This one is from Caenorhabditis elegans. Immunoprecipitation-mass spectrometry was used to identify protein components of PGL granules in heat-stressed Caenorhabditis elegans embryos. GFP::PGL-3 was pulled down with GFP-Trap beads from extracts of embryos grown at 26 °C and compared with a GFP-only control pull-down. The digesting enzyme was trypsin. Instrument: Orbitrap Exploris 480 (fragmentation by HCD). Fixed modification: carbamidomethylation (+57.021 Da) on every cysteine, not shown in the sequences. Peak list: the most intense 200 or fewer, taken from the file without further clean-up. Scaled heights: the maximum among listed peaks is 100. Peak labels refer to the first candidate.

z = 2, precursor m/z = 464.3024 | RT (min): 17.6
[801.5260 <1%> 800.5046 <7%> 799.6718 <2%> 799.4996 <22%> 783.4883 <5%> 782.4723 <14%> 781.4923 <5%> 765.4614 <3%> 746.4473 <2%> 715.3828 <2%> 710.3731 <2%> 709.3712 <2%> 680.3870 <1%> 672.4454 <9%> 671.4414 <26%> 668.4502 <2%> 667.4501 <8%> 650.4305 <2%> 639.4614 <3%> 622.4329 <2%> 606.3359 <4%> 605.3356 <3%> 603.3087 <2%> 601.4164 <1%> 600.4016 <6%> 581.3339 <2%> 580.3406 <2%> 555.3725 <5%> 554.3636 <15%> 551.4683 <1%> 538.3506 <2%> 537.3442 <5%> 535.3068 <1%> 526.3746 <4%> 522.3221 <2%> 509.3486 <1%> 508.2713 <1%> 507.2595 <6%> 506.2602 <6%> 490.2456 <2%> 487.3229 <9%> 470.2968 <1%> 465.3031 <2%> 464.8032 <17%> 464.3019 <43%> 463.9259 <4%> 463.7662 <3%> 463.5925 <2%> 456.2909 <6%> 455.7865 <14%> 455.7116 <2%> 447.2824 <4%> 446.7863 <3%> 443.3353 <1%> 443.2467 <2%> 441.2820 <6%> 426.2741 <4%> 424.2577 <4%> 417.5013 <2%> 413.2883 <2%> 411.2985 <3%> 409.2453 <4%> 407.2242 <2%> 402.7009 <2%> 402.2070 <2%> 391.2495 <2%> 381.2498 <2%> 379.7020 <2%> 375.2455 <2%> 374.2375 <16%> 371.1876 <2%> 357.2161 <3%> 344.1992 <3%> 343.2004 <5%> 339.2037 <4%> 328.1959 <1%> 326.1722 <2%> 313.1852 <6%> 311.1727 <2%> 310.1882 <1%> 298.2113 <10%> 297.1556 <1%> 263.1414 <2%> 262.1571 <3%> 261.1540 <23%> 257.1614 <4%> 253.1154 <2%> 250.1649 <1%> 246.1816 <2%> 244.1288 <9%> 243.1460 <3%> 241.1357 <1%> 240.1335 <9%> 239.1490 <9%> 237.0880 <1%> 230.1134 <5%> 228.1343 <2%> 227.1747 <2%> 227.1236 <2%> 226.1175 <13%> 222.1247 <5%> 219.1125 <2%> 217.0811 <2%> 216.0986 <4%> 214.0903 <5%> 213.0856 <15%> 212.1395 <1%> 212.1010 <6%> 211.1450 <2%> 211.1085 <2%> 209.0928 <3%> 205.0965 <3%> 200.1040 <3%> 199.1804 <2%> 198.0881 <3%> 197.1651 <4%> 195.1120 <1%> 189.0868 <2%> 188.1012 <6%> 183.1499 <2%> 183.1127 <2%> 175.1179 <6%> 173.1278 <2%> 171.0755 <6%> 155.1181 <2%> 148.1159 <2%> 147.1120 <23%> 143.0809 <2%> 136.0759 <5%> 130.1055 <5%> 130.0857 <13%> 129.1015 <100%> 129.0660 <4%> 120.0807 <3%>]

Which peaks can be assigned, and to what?
m/z 147.1120: y1
m/z 261.1540: y2
m/z 374.2375: y3
m/z 487.3229: y4
m/z 600.4016: y5
m/z 671.4414: y6
m/z 799.4996: y7
m/z 257.1614: b2
m/z 328.1959: b3
m/z 441.2820: b4
m/z 554.3636: b5
m/z 667.4501: b6
m/z 781.4923: b7
m/z 391.2495: b7^2
m/z 129.1015: y1-H2O
m/z 130.0857: y1-NH3
m/z 243.1460: y2-H2O
m/z 244.1288: y2-NH3
m/z 357.2161: y3-NH3
m/z 470.2968: y4-NH3
m/z 782.4723: y7-NH3
m/z 239.1490: b2-H2O
m/z 240.1335: b2-NH3
m/z 310.1882: b3-H2O
m/z 311.1727: b3-NH3
m/z 424.2577: b4-NH3
m/z 212.1395: b4-H2O^2
m/z 537.3442: b5-NH3
m/z 650.4305: b6-NH3
m/z 413.2883: a4
m/z 455.7865: p-NH3^2
m/z 464.3019: p^2
m/z 199.1804: internal LI-CO
m/z 200.1040: internal QA
m/z 227.1747: internal LI
m/z 228.1343: internal LN
m/z 298.2113: internal ALI
m/z 313.1852: internal QAL
m/z 130.1055: y1-H2O iso1
m/z 148.1159: y1 iso1
m/z 241.1357: b2-NH3 iso1
m/z 262.1571: y2 iso1
m/z 456.2909: p-NH3^2 iso1
m/z 464.8032: p^2 iso1
m/z 465.3031: p^2 iso2
m/z 538.3506: b5-NH3 iso1
m/z 668.4502: b6 iso1
m/z 672.4454: y6 iso1
m/z 800.5046: y7 iso1

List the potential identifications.
1. KQALILNK (prob. 0.99)